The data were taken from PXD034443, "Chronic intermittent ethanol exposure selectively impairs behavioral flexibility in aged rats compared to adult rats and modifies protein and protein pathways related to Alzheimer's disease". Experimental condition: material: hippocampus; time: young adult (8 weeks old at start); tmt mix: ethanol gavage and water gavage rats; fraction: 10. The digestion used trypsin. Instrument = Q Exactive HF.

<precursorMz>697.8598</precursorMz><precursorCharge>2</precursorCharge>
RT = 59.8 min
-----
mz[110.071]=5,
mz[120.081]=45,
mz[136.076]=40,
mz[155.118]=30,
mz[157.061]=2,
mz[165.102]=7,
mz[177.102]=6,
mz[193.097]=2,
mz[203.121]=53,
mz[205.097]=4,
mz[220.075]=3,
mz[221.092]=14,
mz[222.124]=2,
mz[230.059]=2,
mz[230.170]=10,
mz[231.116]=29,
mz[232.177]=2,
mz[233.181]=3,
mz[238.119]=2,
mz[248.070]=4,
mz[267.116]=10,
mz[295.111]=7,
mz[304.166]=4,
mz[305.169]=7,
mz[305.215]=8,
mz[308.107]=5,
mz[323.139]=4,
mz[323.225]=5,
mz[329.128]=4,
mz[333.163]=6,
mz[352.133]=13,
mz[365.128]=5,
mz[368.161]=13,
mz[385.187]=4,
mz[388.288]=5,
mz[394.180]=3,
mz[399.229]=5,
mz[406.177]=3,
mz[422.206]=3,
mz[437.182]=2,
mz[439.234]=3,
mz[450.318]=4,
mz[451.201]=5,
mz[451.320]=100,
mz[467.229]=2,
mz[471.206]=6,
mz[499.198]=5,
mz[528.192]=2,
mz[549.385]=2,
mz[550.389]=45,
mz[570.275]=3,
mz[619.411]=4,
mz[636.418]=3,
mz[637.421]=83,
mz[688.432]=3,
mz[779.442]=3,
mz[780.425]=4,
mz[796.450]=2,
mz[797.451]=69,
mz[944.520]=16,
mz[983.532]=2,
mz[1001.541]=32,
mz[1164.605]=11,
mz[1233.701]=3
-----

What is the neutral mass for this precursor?
1393.705 Da, the result of (m/z minus 1.00728) times 2.

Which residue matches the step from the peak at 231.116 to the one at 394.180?
Delta = 163.064; match: tyrosine (Y) (residue mass 163.063).

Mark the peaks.
451.32 is y1+ +K[TMTpro], 550.39 is y2+ +V, 637.42 is y3+ +S, 797.45 is y4+ +C[Carbamidomethyl], 399.23 is y4++, 944.52 is y5+ +F, 1001.54 is y6+ +G, 1164.61 is y7+ +Y, 231.12 is b2+ +VM, 394.18 is b3+ +Y, 451.20 is b4+ +G, 619.41 is y3-H2O+, 779.44 is y4-H2O+, 780.43 is y4-NH3+, 983.53 is y6-H2O+, 203.12 is a2+, 177.10 is internal GF-CO, 193.10 is internal YG-CO, 205.10 is internal GF, 220.08 is internal C[Carbamidomethyl]S-CO, 221.09 is internal YG, 230.06 is internal C[Carbamidomethyl]S-H2O, 248.07 is internal C[Carbamidomethyl]S, 267.12 is internal MY-CO, 295.11 is internal MY, 308.11 is internal FC[Carbamidomethyl], 352.13 is internal MYG, 365.13 is internal GFC[Carbamidomethyl], 368.16 is internal YGF, 499.20 is internal MYGF, 528.19 is internal YGFC[Carbamidomethyl], 120.08 is immonium F, 136.08 is immonium Y, 305.22 is intact tag

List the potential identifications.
{"VMYGFC[Carbamidomethyl]SVK[TMTpro]": "very high, 99%"}

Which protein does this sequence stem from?
Drebrin (Dbn1, Q07266), residues 63 to 71.

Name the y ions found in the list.
y1, y2, y3, y4, y5, y6 and y7.